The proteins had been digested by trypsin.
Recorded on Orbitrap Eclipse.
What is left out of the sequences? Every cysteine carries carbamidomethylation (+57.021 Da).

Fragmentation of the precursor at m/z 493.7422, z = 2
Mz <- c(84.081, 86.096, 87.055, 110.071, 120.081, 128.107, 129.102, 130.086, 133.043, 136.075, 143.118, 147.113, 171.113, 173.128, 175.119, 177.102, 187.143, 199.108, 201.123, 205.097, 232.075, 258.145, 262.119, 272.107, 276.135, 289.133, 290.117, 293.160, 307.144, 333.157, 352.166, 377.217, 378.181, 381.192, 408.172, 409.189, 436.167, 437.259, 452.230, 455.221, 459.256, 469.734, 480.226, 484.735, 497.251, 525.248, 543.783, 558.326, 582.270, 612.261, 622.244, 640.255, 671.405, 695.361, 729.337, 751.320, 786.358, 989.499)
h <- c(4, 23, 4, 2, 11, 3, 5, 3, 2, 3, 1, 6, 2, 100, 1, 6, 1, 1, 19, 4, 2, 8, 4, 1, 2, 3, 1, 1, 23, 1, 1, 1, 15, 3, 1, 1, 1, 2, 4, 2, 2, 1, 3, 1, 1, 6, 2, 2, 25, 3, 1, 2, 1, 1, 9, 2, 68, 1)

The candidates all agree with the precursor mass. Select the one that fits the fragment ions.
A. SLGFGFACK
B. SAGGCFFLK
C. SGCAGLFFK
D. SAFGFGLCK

Chosen: A (SLGFGFACK).

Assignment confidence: confident, 99%
Labelled peaks: 84.08 (imm(K-NH3)); 86.10 (imm(L/I)); 120.08 (imm(F)); 129.10 (y1-H2O); 130.09 (y1-NH3); 133.04 (imm(C(cam))); 143.12 (LG-CO internal); 147.11 (y1); 171.11 (LG internal); 173.13 (a2); 177.10 (GF-CO internal); 201.12 (b2); 205.10 (GF internal); 232.08 (AC internal); 258.15 (b3); 262.12 (GFG internal); 276.14 (GFA internal); 289.13 (y2-H2O); 290.12 (y2-NH3); 307.14 (y2); 352.17 (FGF internal); 378.18 (y3); 409.19 (GFGF internal); 436.17 (GFAC internal); 484.74 (p-H2O²⁺); 525.25 (y4); 582.27 (y5); 729.34 (y6); 786.36 (y7)